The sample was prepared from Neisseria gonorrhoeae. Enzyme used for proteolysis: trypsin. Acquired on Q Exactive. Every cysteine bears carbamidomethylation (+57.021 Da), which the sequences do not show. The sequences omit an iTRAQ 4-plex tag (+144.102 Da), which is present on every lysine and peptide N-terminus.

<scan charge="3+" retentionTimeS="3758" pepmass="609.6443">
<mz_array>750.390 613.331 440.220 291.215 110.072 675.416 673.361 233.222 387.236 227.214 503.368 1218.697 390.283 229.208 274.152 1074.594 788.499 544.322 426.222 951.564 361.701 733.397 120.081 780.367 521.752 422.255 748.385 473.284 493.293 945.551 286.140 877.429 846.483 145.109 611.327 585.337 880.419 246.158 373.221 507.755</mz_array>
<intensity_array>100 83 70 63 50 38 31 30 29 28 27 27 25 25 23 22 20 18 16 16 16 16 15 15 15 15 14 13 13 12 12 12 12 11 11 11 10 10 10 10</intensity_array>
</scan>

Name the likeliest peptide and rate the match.
QTVAELNFGDDAMK (very strong, 98%)

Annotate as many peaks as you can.
imm. F 120.081 | intact tag 145.109 | y1 291.215 | y2 422.255 | b3 473.284 | y3 493.293 | b4 544.322 | b5 673.361 | y6 780.367